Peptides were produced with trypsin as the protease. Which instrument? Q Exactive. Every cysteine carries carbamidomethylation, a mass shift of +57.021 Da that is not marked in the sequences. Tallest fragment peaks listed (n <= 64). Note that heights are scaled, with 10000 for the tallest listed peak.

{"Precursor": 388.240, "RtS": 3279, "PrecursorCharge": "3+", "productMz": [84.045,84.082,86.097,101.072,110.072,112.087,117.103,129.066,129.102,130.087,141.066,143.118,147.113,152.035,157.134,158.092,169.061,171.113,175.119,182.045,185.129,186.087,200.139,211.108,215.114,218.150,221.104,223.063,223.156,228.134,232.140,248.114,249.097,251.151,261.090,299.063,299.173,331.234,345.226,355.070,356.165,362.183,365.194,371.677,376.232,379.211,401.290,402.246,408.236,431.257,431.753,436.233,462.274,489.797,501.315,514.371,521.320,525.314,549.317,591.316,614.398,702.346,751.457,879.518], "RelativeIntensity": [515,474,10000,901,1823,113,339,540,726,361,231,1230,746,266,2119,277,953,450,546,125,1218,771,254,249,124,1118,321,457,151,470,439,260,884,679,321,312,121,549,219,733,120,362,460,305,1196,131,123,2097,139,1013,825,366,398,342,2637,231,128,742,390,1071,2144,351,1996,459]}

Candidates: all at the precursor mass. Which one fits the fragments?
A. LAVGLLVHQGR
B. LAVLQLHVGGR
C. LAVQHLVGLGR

C, which is LAVQHLVGLGR. Ion types: b and y; matched: 6 for A, 6 for B and 13 for C.

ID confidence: confident, 99%
What each peak is: 175.119 [y_1], 232.140 [y_2], 345.226 [y_3], 402.246 [y_4], 501.315 [y_5], 614.398 [y_6], 751.457 [y_7], 376.232 [y_7 2+], 879.518 [y_8], 489.797 [y_9 2+], 525.314 [y_10 2+], 185.129 [b_2], 549.317 [b_5], 158.092 [y_1-NH3], 215.114 [y_2-NH3], 431.753 [y_8-NH3 2+], 157.134 [a_2], 521.320 [a_5], 143.118 [internal AV-CO], 171.113 [internal AV], 200.139 [internal VQ-CO], 223.156 [internal HL-CO], 228.134 [internal VQ], 251.151 [internal HL], 299.173 [internal AVQ], 365.194 [internal VQH], 379.211 [internal QHL], 436.233 [internal AVQH], 84.045 [imm. Q-NH3], 86.097 [imm. L/I], 101.072 [imm. Q], 110.072 [imm. H], 112.087 [imm. R-NH3]